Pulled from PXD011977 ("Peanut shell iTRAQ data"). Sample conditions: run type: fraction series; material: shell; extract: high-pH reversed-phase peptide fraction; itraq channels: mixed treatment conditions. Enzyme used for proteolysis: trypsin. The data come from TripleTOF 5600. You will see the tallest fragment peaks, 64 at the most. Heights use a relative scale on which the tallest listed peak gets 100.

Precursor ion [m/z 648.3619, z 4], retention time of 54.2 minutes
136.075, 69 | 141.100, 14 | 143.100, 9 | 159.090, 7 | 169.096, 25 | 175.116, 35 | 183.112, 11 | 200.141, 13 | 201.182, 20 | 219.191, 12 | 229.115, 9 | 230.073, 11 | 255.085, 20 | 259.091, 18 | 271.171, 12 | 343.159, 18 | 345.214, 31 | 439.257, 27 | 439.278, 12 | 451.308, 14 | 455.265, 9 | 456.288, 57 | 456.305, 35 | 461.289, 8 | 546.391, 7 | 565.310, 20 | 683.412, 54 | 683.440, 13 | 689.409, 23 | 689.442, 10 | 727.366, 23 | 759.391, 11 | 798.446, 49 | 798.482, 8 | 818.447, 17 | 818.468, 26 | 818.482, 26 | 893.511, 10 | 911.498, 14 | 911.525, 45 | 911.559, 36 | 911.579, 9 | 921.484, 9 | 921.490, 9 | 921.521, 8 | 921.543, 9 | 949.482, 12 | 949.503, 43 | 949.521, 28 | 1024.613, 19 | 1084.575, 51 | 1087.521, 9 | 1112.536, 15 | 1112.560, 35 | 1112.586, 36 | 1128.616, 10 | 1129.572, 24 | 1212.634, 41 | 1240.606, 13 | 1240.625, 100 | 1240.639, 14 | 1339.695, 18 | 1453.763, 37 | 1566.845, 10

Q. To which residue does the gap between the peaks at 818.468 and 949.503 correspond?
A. They sit 131.035 apart, and that matches methionine (M) (residue mass 131.040).

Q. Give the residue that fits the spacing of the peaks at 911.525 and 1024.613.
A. The two peaks differ by 113.088; this matches leucine or isoleucine (L/I), residue mass 113.084.

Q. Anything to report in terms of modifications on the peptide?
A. Yes. The peptide carries the following: an iTRAQ 8-plex tag on the N-terminus.

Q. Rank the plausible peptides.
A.
1) (+304.21)-RIDEMYQVNLILDNLPAIR [0.99]

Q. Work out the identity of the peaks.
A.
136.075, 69 [imm. Y] | 141.100, 14 [int PA-28] | 143.100, 9 [none] | 159.090, 7 [none] | 169.096, 25 [int PA] | 175.116, 35 [y1] | 183.112, 11 [none] | 200.141, 13 [none] | 201.182, 20 [none] | 219.191, 12 [none] | 229.115, 9 [int ID] | 230.073, 11 [none] | 255.085, 20 [none] | 259.091, 18 [none] | 271.171, 12 [y2-17] | 343.159, 18 [int LDN] | 345.214, 31 [b3^2] | 439.257, 27 [y4-17] | 439.278, 12 [none] | 451.308, 14 [none] | 455.265, 9 [none] | 456.288, 57 [y4] | 456.305, 35 [none] | 461.289, 8 [none] | 546.391, 7 [a2] | 565.310, 20 [none] | 683.412, 54 [y6] | 683.440, 13 [none] | 689.409, 23 [b3] | 689.442, 10 [none] | 727.366, 23 [b9^2] | 759.391, 11 [none] | 798.446, 49 [y7] | 798.482, 8 [none] | 818.447, 17 [none] | 818.468, 26 [b4] | 818.482, 26 [none] | 893.511, 10 [y8-18] | 911.498, 14 [none] | 911.525, 45 [y8] | 911.559, 36 [none] | 911.579, 9 [none] | 921.484, 9 [none] | 921.490, 9 [none] | 921.521, 8 [none] | 921.543, 9 [none] | 949.482, 12 [none] | 949.503, 43 [b5] | 949.521, 28 [none] | 1024.613, 19 [y9] | 1084.575, 51 [a6] | 1087.521, 9 [none] | 1112.536, 15 [none] | 1112.560, 35 [b6] | 1112.586, 36 [none] | 1128.616, 10 [none] | 1129.572, 24 [none] | 1212.634, 41 [a7] | 1240.606, 13 [none] | 1240.625, 100 [b7] | 1240.639, 14 [none] | 1339.695, 18 [b8] | 1453.763, 37 [b9] | 1566.845, 10 [b10]

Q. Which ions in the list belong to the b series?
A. b3, b4, b5, b6, b7, b8, b9 and b10.

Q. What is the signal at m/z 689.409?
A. The peak at m/z 689.409 is b3: the first 3 residues (RID), charge 1+.

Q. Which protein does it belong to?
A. Major facilitator superfamily (MFS) profile domain-containing protein (Ahy_B01g055239, A0A445AVP1), residues 121 to 139 (shared; other genes: 1).

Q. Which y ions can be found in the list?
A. y1, y4, y6, y7, y8 and y9.